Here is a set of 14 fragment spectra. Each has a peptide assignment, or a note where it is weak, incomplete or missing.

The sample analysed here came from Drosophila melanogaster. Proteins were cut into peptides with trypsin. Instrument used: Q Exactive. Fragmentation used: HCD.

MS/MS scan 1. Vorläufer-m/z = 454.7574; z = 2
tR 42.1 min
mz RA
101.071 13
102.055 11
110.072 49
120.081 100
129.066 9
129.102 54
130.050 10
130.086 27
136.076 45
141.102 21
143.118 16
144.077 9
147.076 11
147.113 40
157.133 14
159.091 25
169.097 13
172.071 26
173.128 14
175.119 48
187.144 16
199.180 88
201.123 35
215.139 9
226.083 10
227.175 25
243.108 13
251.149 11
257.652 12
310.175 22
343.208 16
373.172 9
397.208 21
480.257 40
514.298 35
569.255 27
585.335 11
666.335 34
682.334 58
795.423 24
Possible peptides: {"ILLGDSYK": "99%"}
Assigned peaks: 129.102 -> y_1-H2O, 130.086 -> y_1-NH3, 136.076 -> imm. Y, 147.113 -> y_1, 199.180 -> a_2, 227.175 -> b_2, 310.175 -> y_2, 373.172 -> internal LGDS, 397.208 -> y_3, 569.255 -> y_5, 682.334 -> y_6, 795.423 -> y_7

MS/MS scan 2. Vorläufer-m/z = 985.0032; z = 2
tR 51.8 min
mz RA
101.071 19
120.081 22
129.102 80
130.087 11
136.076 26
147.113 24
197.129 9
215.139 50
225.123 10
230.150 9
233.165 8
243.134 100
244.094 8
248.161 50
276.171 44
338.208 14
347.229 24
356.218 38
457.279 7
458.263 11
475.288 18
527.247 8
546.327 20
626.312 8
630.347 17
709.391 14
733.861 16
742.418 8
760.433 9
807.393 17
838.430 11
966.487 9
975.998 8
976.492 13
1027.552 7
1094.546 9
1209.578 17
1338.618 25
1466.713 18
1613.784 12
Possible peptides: {"ELIFKEDQQEYAQVTK": "99%"}
Assigned peaks: 101.071 -> imm. Q, 120.081 -> imm. F, 129.102 -> y_1-H2O, 130.087 -> y_1-NH3, 136.076 -> imm. Y, 147.113 -> y_1, 215.139 -> a_2, 225.123 -> b_2-H2O, 230.150 -> y_2-H2O, 243.134 -> b_2, 244.094 -> internal DQ, 248.161 -> y_2, 276.171 -> internal FK, 338.208 -> b_3-H2O, 347.229 -> y_3, 356.218 -> b_3, 457.279 -> y_4-H2O, 458.263 -> y_4-NH3, 475.288 -> y_4, 546.327 -> y_5, 709.391 -> y_6, 733.861 -> y_12++, 742.418 -> b_6-H2O, 807.393 -> y_13++, 838.430 -> y_7, 966.487 -> y_8, 975.998 -> parent-H2O++, 976.492 -> parent-NH3++, 1094.546 -> y_9, 1209.578 -> y_10, 1338.618 -> y_11, 1466.713 -> y_12, 1613.784 -> y_13

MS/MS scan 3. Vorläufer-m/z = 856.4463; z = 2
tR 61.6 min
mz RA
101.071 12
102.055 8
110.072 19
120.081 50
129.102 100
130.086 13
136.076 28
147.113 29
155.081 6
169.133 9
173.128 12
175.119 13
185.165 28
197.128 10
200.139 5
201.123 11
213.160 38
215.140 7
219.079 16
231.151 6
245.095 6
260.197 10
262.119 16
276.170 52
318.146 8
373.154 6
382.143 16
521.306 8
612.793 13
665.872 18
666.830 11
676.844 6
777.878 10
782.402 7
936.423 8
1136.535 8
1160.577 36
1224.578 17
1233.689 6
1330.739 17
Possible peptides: {"IVFKPM(+15.99)QAMEFNIK": "60%", "IVFKPMQAM(+15.99)EFNIK": "30%"}
Assigned peaks (best match): 101.071 -> imm. Q, 102.055 -> imm. E, 120.081 -> imm. F, 129.102 -> y_1-H2O, 130.086 -> y_1-NH3, 147.113 -> y_1, 185.165 -> a_2, 213.160 -> b_2, 260.197 -> y_2, 373.154 -> internal PM(+15.99)Q, 521.306 -> y_4, 612.793 -> y_10++, 676.844 -> y_11++, 1160.577 -> y_10-CH4SO, 1224.578 -> y_10

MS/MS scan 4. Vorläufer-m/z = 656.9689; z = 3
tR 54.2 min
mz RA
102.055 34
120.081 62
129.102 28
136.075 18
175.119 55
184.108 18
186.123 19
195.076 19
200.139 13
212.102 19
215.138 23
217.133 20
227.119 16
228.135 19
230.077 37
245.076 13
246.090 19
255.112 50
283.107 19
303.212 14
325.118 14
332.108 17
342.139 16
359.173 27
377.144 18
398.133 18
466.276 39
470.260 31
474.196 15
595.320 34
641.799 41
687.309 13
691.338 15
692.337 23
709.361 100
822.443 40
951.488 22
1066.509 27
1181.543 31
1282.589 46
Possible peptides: {"NPFDNVTDDELNEYKR": "98%"}
Assigned peaks: 102.055 -> imm. E, 120.081 -> imm. F, 136.075 -> imm. Y, 175.119 -> y_1, 184.108 -> a_2, 195.076 -> b_2-NH3, 200.139 -> internal LN-CO, 212.102 -> b_2, 228.135 -> internal LN, 230.077 -> internal DN, 245.076 -> internal DE, 303.212 -> y_2, 332.108 -> internal TDD, 359.173 -> b_3, 377.144 -> internal FDN, 466.276 -> y_3, 474.196 -> b_4, 595.320 -> y_4, 641.799 -> y_10++, 687.309 -> b_6, 691.338 -> y_11++, 692.337 -> y_5-NH3, 709.361 -> y_5, 822.443 -> y_6, 951.488 -> y_7, 1066.509 -> y_8, 1181.543 -> y_9, 1282.589 -> y_10

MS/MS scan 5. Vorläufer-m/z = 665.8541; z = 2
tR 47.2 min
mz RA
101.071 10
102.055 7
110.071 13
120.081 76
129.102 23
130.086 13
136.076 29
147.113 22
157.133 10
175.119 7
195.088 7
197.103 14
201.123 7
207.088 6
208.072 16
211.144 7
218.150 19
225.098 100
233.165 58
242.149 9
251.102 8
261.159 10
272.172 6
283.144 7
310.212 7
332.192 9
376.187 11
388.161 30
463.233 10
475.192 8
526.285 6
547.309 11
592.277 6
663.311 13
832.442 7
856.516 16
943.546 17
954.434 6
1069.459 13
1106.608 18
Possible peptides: {"SHYSPLVSEIAK": "99%"}
Assigned peaks: 102.055 -> imm. E, 110.071 -> imm. H, 129.102 -> y_1-H2O, 130.086 -> y_1-NH3, 136.076 -> imm. Y, 147.113 -> y_1, 197.103 -> a_2, 201.123 -> y_2-NH3, 207.088 -> b_2-H2O, 211.144 -> internal PL, 218.150 -> y_2, 225.098 -> b_2, 251.102 -> internal YS, 310.212 -> internal PLV, 388.161 -> b_3, 475.192 -> b_4, 526.285 -> internal PLVSE, 547.309 -> y_5, 856.516 -> y_8, 943.546 -> y_9, 1106.608 -> y_10

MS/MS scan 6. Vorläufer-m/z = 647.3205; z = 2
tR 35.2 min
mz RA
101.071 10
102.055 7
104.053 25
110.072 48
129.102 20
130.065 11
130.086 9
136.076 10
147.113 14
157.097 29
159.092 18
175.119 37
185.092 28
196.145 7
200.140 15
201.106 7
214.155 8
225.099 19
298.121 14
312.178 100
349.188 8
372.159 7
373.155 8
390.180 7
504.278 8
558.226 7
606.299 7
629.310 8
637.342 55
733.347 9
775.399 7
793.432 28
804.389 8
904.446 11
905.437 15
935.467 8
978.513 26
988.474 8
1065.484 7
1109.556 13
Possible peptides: {"SPMGQGVPLDHR": "99%"}
Assigned peaks: 101.071 -> imm. Q, 104.053 -> imm. M, 110.072 -> imm. H, 157.097 -> a_2, 175.119 -> y_1, 185.092 -> b_2, 298.121 -> b_3-H2O, 312.178 -> y_2, 373.155 -> b_4, 637.342 -> y_5, 793.432 -> y_7, 978.513 -> y_9, 1109.556 -> y_10

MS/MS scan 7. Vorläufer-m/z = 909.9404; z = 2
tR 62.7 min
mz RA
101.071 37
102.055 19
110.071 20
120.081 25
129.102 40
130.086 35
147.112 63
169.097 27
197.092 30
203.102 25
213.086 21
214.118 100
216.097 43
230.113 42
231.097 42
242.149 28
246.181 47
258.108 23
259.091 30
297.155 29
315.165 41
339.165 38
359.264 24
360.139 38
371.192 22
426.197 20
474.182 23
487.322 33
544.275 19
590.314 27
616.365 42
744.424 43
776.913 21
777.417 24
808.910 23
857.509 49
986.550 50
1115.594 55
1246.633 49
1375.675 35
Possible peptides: {"VNTEEMEELQEQIVK": "99%"}
Assigned peaks: 101.071 -> imm. Q, 102.055 -> imm. E, 129.102 -> y_1-H2O, 130.086 -> y_1-NH3, 147.112 -> y_1, 197.092 -> b_2-NH3, 203.102 -> internal TE-CO, 213.086 -> internal TE-H2O, 214.118 -> b_2, 216.097 -> internal NT, 230.113 -> internal QE-CO, 231.097 -> internal TE, 242.149 -> internal LQ, 246.181 -> y_2, 258.108 -> internal QE, 259.091 -> internal EE, 297.155 -> b_3-H2O, 315.165 -> b_3, 359.264 -> y_3, 360.139 -> internal TEE, 371.192 -> internal ELQ, 426.197 -> b_4-H2O, 474.182 -> internal NTEE, 487.322 -> y_4, 616.365 -> y_5, 744.424 -> y_6, 857.509 -> y_7, 986.550 -> y_8, 1115.594 -> y_9, 1246.633 -> y_10, 1375.675 -> y_11

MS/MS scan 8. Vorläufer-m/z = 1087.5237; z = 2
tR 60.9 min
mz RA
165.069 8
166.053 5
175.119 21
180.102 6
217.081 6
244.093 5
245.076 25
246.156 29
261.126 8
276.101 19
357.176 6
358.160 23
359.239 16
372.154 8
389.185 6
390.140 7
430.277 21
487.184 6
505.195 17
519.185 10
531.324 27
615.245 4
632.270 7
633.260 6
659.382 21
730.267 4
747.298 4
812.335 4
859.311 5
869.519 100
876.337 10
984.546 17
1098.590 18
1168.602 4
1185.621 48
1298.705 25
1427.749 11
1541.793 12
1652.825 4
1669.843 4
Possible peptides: {"DEIM(+15.99)QNELSNDPIQTAIAR": "99%"}
Assigned peaks: 175.119 -> y_1, 217.081 -> a_2, 244.093 -> internal NE, 245.076 -> b_2, 246.156 -> y_2, 261.126 -> internal IM(+15.99), 276.101 -> internal M(+15.99)Q, 357.176 -> internal NEL, 358.160 -> b_3, 359.239 -> y_3, 372.154 -> internal QNE, 389.185 -> internal IM(+15.99)Q, 430.277 -> y_4, 487.184 -> b_4-H2O, 505.195 -> b_4, 519.185 -> internal M(+15.99)QNE, 531.324 -> y_5, 615.245 -> b_5-H2O, 633.260 -> b_5, 659.382 -> y_6, 730.267 -> b_6-NH3, 747.298 -> b_6, 812.335 -> b_7-CH4SO, 859.311 -> b_7-NH3, 869.519 -> y_8, 876.337 -> b_7, 984.546 -> y_9, 1098.590 -> y_10, 1168.602 -> y_11-NH3, 1185.621 -> y_11, 1298.705 -> y_12, 1427.749 -> y_13, 1541.793 -> y_14, 1652.825 -> y_15-NH3, 1669.843 -> y_15

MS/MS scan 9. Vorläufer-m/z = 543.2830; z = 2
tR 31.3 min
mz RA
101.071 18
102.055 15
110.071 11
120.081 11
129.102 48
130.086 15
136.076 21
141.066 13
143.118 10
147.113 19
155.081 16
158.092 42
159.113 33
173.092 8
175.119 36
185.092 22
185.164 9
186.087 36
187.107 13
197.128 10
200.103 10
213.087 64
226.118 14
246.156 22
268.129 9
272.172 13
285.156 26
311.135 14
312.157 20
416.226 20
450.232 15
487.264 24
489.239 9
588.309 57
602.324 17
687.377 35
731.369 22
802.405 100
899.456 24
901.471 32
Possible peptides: {"SVPDVTASPGR": "99%"}
Assigned peaks: 155.081 -> internal PG, 158.092 -> y_1-NH3, 159.113 -> a_2, 173.092 -> internal TA, 175.119 -> y_1, 185.092 -> internal SP, 187.107 -> b_2, 197.128 -> internal VP, 213.087 -> internal PD, 312.157 -> internal VPD, 416.226 -> y_4, 450.232 -> y_9++, 487.264 -> y_5, 588.309 -> y_6, 687.377 -> y_7, 802.405 -> y_8, 899.456 -> y_9

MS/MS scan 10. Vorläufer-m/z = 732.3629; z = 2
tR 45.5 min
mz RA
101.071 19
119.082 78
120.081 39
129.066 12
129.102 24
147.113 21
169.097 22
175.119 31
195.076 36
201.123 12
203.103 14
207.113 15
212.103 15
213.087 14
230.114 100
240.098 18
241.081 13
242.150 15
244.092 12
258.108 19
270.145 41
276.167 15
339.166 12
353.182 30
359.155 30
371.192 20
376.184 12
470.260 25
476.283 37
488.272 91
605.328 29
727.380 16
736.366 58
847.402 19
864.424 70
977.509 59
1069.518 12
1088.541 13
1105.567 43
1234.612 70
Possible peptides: {"TQEQLQMESLTR": "99%"}
Assigned peaks: 101.071 -> imm. Q, 175.119 -> y_1, 201.123 -> internal SL, 212.103 -> b_2-H2O, 213.087 -> b_2-NH3, 230.114 -> b_2, 240.098 -> internal QE-H2O, 242.150 -> internal QL, 258.108 -> internal QE, 276.167 -> y_2, 353.182 -> internal EQL-H2O, 359.155 -> b_3, 371.192 -> internal EQL, 476.283 -> y_4, 605.328 -> y_5, 736.366 -> y_6, 847.402 -> y_7-NH3, 864.424 -> y_7, 977.509 -> y_8, 1088.541 -> y_9-NH3, 1105.567 -> y_9, 1234.612 -> y_10

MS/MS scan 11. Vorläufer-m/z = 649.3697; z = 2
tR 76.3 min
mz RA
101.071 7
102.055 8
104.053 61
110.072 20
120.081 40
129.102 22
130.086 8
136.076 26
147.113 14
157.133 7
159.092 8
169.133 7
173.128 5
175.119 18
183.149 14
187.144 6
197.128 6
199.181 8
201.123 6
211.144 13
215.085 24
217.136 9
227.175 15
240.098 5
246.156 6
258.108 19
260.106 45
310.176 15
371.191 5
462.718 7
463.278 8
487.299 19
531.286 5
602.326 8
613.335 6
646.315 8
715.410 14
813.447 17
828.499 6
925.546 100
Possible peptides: {"GAMIPLLDLAQR": "99%"}
Assigned peaks: 101.071 -> a_2, 104.053 -> imm. M, 175.119 -> y_1, 183.149 -> internal IP-CO, 199.181 -> internal LL-CO, 211.144 -> internal IP, 227.175 -> internal LL, 260.106 -> b_3, 463.278 -> y_8++, 487.299 -> y_4, 602.326 -> y_5, 715.410 -> y_6, 828.499 -> y_7, 925.546 -> y_8

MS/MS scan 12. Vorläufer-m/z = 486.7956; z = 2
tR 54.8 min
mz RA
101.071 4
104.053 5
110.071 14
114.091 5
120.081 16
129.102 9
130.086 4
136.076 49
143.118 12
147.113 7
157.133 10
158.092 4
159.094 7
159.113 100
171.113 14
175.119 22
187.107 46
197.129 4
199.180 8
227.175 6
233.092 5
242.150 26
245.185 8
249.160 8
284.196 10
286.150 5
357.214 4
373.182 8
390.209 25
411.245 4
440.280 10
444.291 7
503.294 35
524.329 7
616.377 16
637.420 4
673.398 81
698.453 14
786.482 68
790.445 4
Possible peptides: {"SVLGLISQR": "99%"}
Assigned peaks: 101.071 -> imm. Q, 143.118 -> internal LG-CO, 158.092 -> y_1-NH3, 159.113 -> a_2, 171.113 -> internal LG, 175.119 -> y_1, 187.107 -> b_2, 199.180 -> internal LI-CO, 227.175 -> internal LI, 284.196 -> internal LGL, 286.150 -> y_2-NH3, 357.214 -> b_4, 373.182 -> y_3-NH3, 390.209 -> y_3, 503.294 -> y_4, 616.377 -> y_5, 673.398 -> y_6, 786.482 -> y_7

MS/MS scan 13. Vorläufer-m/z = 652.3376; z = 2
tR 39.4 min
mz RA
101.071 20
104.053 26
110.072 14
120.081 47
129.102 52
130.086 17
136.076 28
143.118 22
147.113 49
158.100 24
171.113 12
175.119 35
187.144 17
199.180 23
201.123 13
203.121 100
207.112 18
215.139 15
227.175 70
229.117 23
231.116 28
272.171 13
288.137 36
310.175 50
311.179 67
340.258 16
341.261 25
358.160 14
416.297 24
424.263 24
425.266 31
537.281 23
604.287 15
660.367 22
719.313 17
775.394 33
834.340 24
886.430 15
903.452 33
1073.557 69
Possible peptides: {"MVGLQDEDKIR": "99%"}
Assigned peaks: 101.071 -> imm. Q, 104.053 -> imm. M, 175.119 -> y_1, 203.121 -> a_2, 231.116 -> b_2, 288.137 -> b_3, 416.297 -> y_3, 537.281 -> y_9++, 660.367 -> y_5, 775.394 -> y_6, 886.430 -> y_7-NH3, 903.452 -> y_7, 1073.557 -> y_9

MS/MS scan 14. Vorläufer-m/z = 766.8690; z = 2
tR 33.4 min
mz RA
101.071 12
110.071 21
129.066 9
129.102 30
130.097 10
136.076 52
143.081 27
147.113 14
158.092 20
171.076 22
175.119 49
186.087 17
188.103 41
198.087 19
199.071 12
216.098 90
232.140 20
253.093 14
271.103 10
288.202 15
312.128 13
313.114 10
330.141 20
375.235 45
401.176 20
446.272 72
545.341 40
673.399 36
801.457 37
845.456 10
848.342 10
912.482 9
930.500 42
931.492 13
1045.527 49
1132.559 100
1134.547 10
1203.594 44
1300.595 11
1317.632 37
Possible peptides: {"NTNASDEQQVASLR": "99%"}
Assigned peaks: 101.071 -> imm. Q, 158.092 -> y_1-NH3, 175.119 -> y_1, 186.087 -> internal NA, 188.103 -> a_2, 198.087 -> b_2-H2O, 199.071 -> b_2-NH3, 216.098 -> b_2, 288.202 -> y_2, 312.128 -> b_3-H2O, 313.114 -> b_3-NH3, 330.141 -> b_3, 375.235 -> y_3, 401.176 -> b_4, 446.272 -> y_4, 545.341 -> y_5, 673.399 -> y_6, 801.457 -> y_7, 912.482 -> y_8-H2O, 930.500 -> y_8, 1045.527 -> y_9, 1132.559 -> y_10, 1203.594 -> y_11, 1317.632 -> y_12